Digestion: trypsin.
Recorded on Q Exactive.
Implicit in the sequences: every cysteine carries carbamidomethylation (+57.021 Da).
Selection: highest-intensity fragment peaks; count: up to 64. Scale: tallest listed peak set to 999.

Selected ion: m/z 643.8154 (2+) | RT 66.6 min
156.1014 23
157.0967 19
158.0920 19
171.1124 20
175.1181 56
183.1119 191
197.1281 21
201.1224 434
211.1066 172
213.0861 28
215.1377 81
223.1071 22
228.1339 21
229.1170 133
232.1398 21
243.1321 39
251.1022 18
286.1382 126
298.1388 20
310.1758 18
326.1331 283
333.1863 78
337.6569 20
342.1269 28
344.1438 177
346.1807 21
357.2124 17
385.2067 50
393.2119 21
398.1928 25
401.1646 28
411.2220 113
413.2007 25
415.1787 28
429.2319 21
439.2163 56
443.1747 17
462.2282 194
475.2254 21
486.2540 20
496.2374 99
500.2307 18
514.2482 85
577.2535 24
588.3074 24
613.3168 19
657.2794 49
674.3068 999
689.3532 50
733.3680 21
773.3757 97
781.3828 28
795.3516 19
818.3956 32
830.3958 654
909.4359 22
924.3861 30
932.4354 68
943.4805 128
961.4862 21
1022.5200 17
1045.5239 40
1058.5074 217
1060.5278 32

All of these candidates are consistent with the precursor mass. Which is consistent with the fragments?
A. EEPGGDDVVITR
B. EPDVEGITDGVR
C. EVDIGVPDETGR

Option: C; peptide: EVDIGVPDETGR. Tally of matched b and y ions: 1 for A, 3 for B and 15 for C.

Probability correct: 99%
Peak annotations:
GV internal 157.0967
y1-NH3 158.0920
IG internal 171.1124
y1 175.1181
VP internal 197.1281
a2 201.1224
b2-H2O 211.1066
PD internal 213.0861
b2 229.1170
y2 232.1398
DIG internal 286.1382
b3-H2O 326.1331
y3 333.1863
y6 2+ 337.6569
PDE internal 342.1269
b3 344.1438
VDIG internal 385.2067
b4-H2O 439.2163
PDET internal 443.1747
y4 462.2282
a5 486.2540
b5-H2O 496.2374
b5 514.2482
y5 577.2535
b6 613.3168
y6-NH3 657.2794
y6 674.3068
y7 773.3757
y8 830.3958
y9 943.4805
y10 1058.5074